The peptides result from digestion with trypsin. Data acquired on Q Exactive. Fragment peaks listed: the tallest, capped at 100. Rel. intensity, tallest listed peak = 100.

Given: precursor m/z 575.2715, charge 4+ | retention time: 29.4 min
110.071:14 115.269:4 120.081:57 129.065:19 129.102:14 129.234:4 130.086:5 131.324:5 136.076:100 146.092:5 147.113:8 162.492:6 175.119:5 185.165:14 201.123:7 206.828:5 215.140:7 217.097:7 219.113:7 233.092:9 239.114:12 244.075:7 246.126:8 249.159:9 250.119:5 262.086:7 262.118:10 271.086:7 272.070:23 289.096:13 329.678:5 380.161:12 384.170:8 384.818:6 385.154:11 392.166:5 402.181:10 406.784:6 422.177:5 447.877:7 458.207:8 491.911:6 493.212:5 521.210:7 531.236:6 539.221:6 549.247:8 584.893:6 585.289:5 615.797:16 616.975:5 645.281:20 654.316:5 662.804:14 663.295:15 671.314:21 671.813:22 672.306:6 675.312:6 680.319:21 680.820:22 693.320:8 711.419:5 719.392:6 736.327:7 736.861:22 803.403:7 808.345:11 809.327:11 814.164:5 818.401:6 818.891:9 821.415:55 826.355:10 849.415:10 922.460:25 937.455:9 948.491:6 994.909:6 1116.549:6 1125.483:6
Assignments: 110.071 (H immonium), 120.081 (F immonium), 129.102 (y1-H2O), 130.086 (y1-NH3), 136.076 (Y immonium), 147.113 (y1), 239.114 (internal-HT), 262.118 (internal-FN), 271.086 (b2-H2O), 272.070 (b2-NH3), 289.096 (b2), 384.170 (b3-H2O), 385.154 (b3-NH3), 402.181 (b3), 531.236 (b4-H2O), 549.247 (b4), 615.797 (y10^2), 645.281 (b5-H2O), 663.295 (b5), 671.314 (y11-H2O^2), 671.813 (y11-H2O^2 M+1), 675.312 (internal-PYREE), 680.319 (y11^2), 680.820 (y11^2 M+1), 736.861 (y12^2), 803.403 (y6-H2O), 808.345 (b6-H2O), 809.327 (b6-NH3), 821.415 (y6), 826.355 (b6), 922.460 (y7), 1116.549 (y9)
Candidate sequences: {"QC[+57.0215]IFNYLENGHTPYREEK": 0.99}
Mods: carbamidomethylation on C2; Monoisotopic mass: 2297.0535 Da; Precursor error: +1.5 ppm; Share of listed intensity explained: 64%; Measured neutral mass: 2297.057 Da; Order not shown by the fragments: Q1-C2, G10-H11, P13-E17